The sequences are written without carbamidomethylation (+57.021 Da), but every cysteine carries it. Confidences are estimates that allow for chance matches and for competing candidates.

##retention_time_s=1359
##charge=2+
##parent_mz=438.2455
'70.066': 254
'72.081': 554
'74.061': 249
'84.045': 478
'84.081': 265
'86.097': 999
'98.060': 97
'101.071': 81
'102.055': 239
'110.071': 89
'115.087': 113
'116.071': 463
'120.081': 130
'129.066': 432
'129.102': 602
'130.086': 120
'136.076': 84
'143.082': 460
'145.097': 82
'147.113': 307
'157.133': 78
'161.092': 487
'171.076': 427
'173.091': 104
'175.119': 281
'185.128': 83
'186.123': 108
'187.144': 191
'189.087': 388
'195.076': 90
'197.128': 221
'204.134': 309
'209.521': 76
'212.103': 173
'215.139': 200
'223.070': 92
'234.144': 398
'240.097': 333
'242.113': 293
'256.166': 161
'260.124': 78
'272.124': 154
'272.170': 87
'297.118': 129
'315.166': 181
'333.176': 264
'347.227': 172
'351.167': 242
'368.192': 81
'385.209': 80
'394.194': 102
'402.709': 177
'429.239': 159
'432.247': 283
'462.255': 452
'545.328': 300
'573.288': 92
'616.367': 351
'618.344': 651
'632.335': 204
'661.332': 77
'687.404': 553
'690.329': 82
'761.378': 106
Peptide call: STAALVEGK [confident]
Mods: none | Chemical formula: C37H66N10O14 | Monoisotopic mass: 874.4760 Da | Error: +0.5 ppm | Share of listed intensity explained: 52% | Cleavages seen: 7 of 8 | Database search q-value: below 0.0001 | Neutral mass: 874.476 Da
Annotated peaks: 86.097 -> L/I immonium; 129.102 -> y(1)-H2O+; 72.081 -> V immonium; 687.404 -> y(7)+; 161.092 -> a(2)+; 84.045 -> E-H2O immonium; 171.076 -> b(2)-H2O+; 189.087 -> b(2)+; 616.367 -> y(6)+; 204.134 -> y(2)+; 147.113 -> y(1)+; 545.328 -> y(5)+; 242.113 -> b(3)-H2O+; 432.247 -> y(4)+; 84.081 -> K-NH3 immonium; 333.176 -> y(3)+; 74.061 -> T immonium; 102.055 -> E immonium; 315.166 -> y(3)-H2O+; 256.166 -> internal AAL; 429.239 -> p-H2O++; 130.086 -> y(1)-NH3+; 186.123 -> y(2)-H2O+; 260.124 -> b(3)+

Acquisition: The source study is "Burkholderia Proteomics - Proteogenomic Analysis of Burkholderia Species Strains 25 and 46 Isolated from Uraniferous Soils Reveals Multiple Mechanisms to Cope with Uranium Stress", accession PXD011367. The sample was prepared from Burkholderia sp. H5.7(2011). Digestion: trypsin. Spectra were acquired on Q Exactive.